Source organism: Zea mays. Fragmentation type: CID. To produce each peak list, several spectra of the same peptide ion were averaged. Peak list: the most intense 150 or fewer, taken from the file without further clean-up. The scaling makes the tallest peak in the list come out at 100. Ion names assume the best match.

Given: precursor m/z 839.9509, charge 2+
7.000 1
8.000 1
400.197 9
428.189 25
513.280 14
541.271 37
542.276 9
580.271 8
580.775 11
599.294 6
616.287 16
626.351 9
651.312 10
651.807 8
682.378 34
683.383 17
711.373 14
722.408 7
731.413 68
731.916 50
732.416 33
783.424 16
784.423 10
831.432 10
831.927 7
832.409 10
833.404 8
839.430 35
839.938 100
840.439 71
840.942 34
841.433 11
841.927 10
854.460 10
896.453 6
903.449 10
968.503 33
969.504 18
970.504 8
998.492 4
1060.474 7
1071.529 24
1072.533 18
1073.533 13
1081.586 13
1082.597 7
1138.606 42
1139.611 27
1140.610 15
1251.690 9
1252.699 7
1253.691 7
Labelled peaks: 400.20 (a4), 428.19 (b4), 513.28 (a5), 541.27 (b5), 542.28 (b5 isotope), 626.35 (y12++), 682.38 (y6), 683.38 (a7), 711.37 (b7), 722.41 (y14-H2O++), 731.41 (y14++), 731.92 (y14++ isotope), 732.42 (y14++ 2nd isotope), 783.42 (y7), 784.42 (y7 isotope), 831.43 (precursor-NH3++), 831.93 (precursor-NH3++ isotope), 839.94 (precursor++), 840.44 (precursor++ isotope), 840.94 (precursor++ 2nd isotope), 841.43 (precursor++ 3rd isotope), 854.46 (y8), 896.45 (b9), 968.50 (y9), 969.50 (y9 isotope), 970.50 (y9 2nd isotope), 1081.59 (y10), 1082.60 (y10 isotope), 1138.61 (y11), 1139.61 (y11 isotope), 1140.61 (y11 2nd isotope), 1251.69 (y12), 1252.70 (y12 isotope), 1253.69 (y12 2nd isotope)
Putative peptide: GC[Carbamidomethyl]PLLGINATPTLSHK (confident)
Elemental formula: C73H123N21O22S; Bond coverage: 8 of 15; Residues whose order the peaks leave open: G1-C2, P3-L4, P11-K16